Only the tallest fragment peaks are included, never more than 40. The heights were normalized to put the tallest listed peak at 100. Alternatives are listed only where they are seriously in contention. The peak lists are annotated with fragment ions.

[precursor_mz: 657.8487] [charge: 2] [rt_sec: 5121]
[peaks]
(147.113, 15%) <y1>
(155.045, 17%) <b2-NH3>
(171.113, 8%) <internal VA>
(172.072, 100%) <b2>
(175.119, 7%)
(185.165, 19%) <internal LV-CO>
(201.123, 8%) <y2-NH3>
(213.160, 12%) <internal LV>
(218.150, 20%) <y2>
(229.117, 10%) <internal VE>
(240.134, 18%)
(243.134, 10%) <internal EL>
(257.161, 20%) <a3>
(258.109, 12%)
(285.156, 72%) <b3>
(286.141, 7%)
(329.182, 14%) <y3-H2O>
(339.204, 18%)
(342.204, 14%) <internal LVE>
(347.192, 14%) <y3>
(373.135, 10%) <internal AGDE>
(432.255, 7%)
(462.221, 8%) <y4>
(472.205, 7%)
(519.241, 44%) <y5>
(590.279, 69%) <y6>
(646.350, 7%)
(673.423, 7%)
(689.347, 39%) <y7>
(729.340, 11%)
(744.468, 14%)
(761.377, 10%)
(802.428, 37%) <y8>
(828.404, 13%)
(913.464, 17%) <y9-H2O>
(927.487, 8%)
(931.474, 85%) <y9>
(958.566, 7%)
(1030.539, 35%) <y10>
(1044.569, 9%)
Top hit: GNLVELVAGDEAK
Reliability: 0.99
Modified residues: none
Theoretical neutral mass: 1313.6827 Da
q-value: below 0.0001
Source protein: Copper-binding protein (Rmet_0422, Q1LRB8)
Protein positions: 70-82
Order not shown by the fragments: G1-N2

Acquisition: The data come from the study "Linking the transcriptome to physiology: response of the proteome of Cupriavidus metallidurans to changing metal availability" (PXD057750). Species of origin: Cupriavidus metallidurans CH34. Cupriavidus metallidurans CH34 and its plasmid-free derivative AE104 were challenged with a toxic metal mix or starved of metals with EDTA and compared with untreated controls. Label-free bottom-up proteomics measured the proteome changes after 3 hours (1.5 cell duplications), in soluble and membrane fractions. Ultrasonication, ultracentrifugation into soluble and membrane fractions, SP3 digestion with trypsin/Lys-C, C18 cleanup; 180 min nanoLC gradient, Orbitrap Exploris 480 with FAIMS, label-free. The sample: medium: Tris-buffered mineral salt medium with sodium gluconate. Proteolytic enzyme: trypsin. Acquisition details: instrument Orbitrap Exploris 480, fragmentation HCD.